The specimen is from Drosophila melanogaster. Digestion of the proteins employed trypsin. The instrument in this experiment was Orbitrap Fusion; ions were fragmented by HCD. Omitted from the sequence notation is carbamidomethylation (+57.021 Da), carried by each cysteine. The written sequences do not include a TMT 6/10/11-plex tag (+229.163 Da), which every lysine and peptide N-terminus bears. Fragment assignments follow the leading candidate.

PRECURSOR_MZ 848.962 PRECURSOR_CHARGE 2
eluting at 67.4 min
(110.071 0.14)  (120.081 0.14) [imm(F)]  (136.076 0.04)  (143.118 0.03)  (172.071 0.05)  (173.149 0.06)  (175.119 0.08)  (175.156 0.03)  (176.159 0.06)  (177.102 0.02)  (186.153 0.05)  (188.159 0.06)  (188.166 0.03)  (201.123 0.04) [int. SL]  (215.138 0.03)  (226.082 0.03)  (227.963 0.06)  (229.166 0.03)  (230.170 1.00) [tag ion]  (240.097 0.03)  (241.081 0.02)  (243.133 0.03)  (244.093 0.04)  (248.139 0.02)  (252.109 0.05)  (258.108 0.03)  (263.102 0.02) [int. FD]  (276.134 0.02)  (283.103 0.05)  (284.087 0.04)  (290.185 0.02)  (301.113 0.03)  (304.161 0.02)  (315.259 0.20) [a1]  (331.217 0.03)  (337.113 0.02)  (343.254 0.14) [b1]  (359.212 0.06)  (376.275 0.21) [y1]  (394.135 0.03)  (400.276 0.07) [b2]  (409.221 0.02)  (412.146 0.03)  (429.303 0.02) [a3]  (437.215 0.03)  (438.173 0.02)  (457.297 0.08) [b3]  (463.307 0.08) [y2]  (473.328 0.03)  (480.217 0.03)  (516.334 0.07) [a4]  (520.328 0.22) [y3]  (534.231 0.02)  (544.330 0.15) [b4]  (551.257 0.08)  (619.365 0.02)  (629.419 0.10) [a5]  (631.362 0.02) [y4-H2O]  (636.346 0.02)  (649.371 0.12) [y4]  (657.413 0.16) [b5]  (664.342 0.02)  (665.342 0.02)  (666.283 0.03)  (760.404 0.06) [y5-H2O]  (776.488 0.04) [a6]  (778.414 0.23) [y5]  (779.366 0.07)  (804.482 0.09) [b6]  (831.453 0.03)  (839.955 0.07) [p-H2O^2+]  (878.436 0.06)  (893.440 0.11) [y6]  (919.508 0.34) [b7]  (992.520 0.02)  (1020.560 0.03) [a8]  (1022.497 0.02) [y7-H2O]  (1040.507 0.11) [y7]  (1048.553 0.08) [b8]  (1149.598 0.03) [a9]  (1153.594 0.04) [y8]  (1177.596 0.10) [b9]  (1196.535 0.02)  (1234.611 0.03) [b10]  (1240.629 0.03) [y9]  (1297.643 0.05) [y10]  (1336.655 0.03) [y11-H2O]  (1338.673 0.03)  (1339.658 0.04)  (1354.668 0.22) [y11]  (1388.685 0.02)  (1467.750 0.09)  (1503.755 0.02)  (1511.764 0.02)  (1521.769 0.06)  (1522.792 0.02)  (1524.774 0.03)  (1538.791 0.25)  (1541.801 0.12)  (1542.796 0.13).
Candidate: IGGSLFDEEGSK
Match confidence: 99%
Chemical formula: C69[13C]8H123N15[15N]2O25
Calculated mass: 1695.9085 Da
Intensity explained: 62%
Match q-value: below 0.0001
Source protein: Phosphoglycerate kinase (Pgk, Q01604)
Order taken from the database: none